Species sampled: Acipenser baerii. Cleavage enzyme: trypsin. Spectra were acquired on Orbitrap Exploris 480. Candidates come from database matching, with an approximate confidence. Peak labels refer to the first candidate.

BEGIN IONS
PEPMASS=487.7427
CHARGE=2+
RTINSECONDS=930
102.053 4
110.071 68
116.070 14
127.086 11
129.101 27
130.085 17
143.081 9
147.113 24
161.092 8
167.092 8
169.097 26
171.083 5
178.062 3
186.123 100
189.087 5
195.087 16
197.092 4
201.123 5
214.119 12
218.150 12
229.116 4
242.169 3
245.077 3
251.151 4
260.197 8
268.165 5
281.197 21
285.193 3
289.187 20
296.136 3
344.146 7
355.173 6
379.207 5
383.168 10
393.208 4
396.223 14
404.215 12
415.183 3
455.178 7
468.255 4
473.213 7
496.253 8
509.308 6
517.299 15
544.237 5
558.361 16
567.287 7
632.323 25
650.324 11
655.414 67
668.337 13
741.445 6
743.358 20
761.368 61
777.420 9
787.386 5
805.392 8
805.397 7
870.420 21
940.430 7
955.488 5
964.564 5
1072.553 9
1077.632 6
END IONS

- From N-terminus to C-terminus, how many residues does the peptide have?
  A total of 9 residues.

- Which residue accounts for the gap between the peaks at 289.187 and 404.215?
  A gap of 115.028 fits aspartate (D), residue mass 115.027.

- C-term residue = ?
  K = lysine.

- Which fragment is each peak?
  147.11 = y1, 218.15 = y2, 289.19 = y3, 404.22 = y4, 517.30 = y5, 632.32 = y6, 761.37 = y7, 214.12 = b2, 129.10 = y1-H2O, 130.09 = y1-NH3, 201.12 = y2-NH3, 743.36 = y7-H2O, 197.09 = b2-NH3, 186.12 = a2, 344.15 = int VED, 415.18 = int DLDA

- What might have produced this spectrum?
  NVEDLDAAK (confidence 99%)

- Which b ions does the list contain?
  b2.